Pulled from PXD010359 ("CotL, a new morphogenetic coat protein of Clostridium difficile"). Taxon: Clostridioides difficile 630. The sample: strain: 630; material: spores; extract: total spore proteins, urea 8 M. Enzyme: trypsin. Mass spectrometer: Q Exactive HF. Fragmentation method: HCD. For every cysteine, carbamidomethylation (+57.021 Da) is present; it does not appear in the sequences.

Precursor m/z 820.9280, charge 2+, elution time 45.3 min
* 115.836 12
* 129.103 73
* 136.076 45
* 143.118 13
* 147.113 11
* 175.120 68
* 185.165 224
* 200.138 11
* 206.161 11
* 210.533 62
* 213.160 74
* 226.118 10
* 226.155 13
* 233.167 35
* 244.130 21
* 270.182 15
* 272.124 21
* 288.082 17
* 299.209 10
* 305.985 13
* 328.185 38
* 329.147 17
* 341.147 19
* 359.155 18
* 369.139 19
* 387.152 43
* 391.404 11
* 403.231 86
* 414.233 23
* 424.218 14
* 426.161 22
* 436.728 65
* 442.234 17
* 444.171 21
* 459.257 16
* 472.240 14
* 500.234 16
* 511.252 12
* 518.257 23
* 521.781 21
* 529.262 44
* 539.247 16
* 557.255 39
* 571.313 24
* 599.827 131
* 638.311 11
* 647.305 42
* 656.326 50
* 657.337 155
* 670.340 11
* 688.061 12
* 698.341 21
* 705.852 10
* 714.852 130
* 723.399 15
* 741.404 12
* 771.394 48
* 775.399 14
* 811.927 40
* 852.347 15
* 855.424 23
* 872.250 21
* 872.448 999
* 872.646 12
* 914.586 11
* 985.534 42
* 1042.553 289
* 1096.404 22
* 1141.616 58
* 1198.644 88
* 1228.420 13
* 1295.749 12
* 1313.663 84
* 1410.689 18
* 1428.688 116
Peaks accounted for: y(1) at 175.120, y(3) at 403.231, y(4) at 518.257, y(5) at 647.305, y(6) at 775.399, y(7) at 872.448, y(7)²⁺ at 436.728, y(8) at 985.534, y(9) at 1042.553, y(9)²⁺ at 521.781, y(10) at 1141.616, y(10)²⁺ at 571.313, y(11) at 1198.644, y(11)²⁺ at 599.827, y(12) at 1313.663, y(12)²⁺ at 657.337, y(13) at 1428.688, y(13)²⁺ at 714.852, y(14)²⁺ at 771.394, b(2) at 213.160, b(3) at 328.185, b(5) at 500.234, b(7) at 656.326, y(7)-NH3 at 855.424, y(13)-H2O at 1410.689, y(13)-H2O²⁺ at 705.852, b(7)-H2O at 638.311, a(2) at 185.165, a(5) at 472.240, prec-H2O²⁺ at 811.927, int PK at 226.155, int VGI at 270.182, int N[+0.9840]GV at 272.124, int DN[+0.9840]G at 288.082, int N[+0.9840]GVG at 329.147, int DN[+0.9840]GV at 387.152, int PKEDVE at 698.341
Assignment: VIDN[+0.9840]GVGIPKEDVER
Estimated probability: 0.99
Modified residues: deamidation on N4
Calculated monoisotopic mass: 1639.8417 Da
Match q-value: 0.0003
Source protein: histidine kinase (CD630_26370, Q182X0)
Protein positions: 355-369
Organism: Clostridioides difficile
Precursor neutral mass: 1639.841 Da